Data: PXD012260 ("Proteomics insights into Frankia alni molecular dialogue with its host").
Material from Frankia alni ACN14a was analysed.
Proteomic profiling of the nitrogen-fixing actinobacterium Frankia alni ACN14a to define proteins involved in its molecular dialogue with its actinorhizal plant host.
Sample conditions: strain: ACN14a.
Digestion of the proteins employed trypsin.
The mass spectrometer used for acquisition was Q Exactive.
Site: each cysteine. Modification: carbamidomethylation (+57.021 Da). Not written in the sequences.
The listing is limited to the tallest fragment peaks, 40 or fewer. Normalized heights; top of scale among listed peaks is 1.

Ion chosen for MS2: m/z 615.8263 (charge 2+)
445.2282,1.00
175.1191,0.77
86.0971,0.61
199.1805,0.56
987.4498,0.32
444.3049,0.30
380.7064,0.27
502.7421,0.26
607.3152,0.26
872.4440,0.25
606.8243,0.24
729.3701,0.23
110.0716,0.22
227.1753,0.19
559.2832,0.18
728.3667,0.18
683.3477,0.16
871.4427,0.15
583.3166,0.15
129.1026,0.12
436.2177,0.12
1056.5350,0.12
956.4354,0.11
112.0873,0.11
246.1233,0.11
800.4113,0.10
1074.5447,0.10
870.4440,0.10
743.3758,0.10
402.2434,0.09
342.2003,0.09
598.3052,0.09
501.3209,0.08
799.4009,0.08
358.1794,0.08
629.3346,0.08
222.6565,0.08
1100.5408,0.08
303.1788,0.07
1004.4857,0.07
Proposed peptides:
  LLDENSDLRR (99%)
Formula: C50H87N17O19
Calculated mass: 1229.6364 Da
Error: +1.3 ppm
Intensity explained: 69%
Bond coverage: 6 of 9
From protein: Cell wall synthesis protein Wag31 (FRAAL2205, Q0RNN2)
Location: 41-50
Species: Frankia alni
Order taken from the database: N5-D7, L8-R9
Fragment assignments:
| m/z | ion |
|---|---|
| 86.0971 | imm. L/I |
| 112.0873 | imm. R-NH3 |
| 175.1191 | y1 |
| 199.1805 | a2 |
| 227.1753 | b2 |
| 342.2003 | b3 |
| 380.7064 | y6 2+ |
| 444.3049 | y3 |
| 445.2282 | y7 2+ |
| 502.7421 | y8 2+ |
| 559.2832 | y9 2+ |
| 606.8243 | p-H2O 2+ |
| 607.3152 | p-NH3 2+ |
| 629.3346 | y5-NH3 |
| 743.3758 | y6-NH3 |
| 871.4427 | y7-H2O |
| 987.4498 | y8-NH3 |
| 1004.4857 | y8 |
| 1056.5350 | b9 |
| 1100.5408 | y9-NH3 |
Another precursor seems to contribute: M[+15.9949]PLAAPAAQADR [z=2] - b3 358.1794, y7 728.3667, y8 799.4009, y9 870.4440